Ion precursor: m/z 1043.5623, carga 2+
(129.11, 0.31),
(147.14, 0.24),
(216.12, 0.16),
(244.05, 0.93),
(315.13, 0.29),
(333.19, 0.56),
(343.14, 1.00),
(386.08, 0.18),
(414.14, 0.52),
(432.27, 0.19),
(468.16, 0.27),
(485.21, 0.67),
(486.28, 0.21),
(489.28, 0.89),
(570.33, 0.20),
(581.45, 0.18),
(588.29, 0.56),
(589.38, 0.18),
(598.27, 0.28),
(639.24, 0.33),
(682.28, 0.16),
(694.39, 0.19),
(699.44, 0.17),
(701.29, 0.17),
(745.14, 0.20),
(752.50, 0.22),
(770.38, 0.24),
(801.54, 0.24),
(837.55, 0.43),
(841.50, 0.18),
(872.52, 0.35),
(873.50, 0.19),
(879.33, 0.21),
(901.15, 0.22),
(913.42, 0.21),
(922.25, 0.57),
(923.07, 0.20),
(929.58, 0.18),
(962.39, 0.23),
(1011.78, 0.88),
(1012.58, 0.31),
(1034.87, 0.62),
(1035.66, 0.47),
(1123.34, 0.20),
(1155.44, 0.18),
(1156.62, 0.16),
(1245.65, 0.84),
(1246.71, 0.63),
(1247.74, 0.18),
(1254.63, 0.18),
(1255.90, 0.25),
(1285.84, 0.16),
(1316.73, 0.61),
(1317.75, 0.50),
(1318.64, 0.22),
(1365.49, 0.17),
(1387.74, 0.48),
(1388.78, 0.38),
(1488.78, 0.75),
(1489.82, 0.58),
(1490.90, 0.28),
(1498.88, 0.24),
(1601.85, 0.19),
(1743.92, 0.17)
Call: NEVAALTAAGKEVMIVGVGEK - 99%
Modified residues: none | Formula: C90H156N24O30S | Calculated mass: 2085.1140 Da | Precursor error: -1.9 ppm | Matched intensity: 75% | Organism: Mus musculus | Order not fixed by the main ion series: N1-E2, G10-E12, G19-E20
Explained peaks: 129.11 is y1-18, 147.14 is y1, 216.12 is a2, 244.05 is b2, 315.13 is a3 or y3-18, 333.19 is y3, 343.14 is b3, 386.08 is a4, 414.14 is b4, 432.27 is y4, 468.16 is b5-17, 485.21 is b5, 486.28 is b5 M+1, 489.28 is y5, 570.33 is a6 or y6-18, 588.29 is y6, 589.38 is y6 M+1, 598.27 is b6, 682.28 is b7-17, 694.39 is y14(2+), 699.44 is b7, 701.29 is y7, 745.14 is y15(2+), 752.50 is b8-18, 770.38 is b8, 801.54 is y16(2+), 841.50 is b9, 872.52 is y18(2+), 922.25 is y19(2+), 1034.87 is p-18(2+), 1155.44 is b12, 1156.62 is b12 M+1, 1245.65 is y12, 1246.71 is y12 M+1, 1254.63 is b13, 1316.73 is y13, 1317.75 is y13 M+1, 1387.74 is y14, 1388.78 is y14 M+1, 1488.78 is y15, 1489.82 is y15 M+1, 1498.88 is b15, 1601.85 is y16, 1743.92 is y18

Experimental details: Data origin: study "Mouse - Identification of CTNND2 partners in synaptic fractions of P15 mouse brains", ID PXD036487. The origin of the sample is Mus musculus. Sample details: strain: Swiss; material: brain synaptic membrane fraction; time: postnatal day 15. Digestion: trypsin. Acquisition details: instrument Orbitrap Fusion, fragmentation HCD. The fragment scans are low resolution (about ±0.5 m/z).